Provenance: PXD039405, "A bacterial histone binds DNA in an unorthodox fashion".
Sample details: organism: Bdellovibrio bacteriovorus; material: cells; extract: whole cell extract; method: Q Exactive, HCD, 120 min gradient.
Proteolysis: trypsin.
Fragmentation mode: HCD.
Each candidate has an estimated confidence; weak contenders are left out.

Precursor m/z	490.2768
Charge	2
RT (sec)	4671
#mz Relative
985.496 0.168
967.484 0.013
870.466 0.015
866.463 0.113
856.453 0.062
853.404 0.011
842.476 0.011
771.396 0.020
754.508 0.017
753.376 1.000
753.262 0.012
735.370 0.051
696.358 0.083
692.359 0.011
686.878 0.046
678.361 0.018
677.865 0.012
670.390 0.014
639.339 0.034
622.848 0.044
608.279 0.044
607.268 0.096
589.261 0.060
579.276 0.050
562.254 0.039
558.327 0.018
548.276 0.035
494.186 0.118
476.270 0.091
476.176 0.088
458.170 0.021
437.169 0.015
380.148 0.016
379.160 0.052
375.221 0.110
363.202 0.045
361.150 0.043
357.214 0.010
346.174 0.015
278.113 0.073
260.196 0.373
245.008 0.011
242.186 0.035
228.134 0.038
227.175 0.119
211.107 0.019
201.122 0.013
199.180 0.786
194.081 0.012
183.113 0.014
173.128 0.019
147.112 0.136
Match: LIGGYTDLK, 99%
PTMs: none
Chemical formula: C45H74N10O14
Theoretical neutral mass: 978.5386 Da
Backbone bonds with an ion: 8 of 8
Observed mass: 978.539 Da
Order taken from the database: none
Labelled peaks:
147.112: y(1)
260.196: y(2)
375.221: y(3)
476.270: y(4)
639.339: y(5)
696.358: y(6)
753.376: y(7)
866.463: y(8)
227.175: b(2)
242.186: y(2)-H2O
357.214: y(3)-H2O
735.370: y(7)-H2O
199.180: a(2)
228.134: int(IGG)
278.113: int(GGY)
379.160: int(GGYT)
437.169: int(GYTD)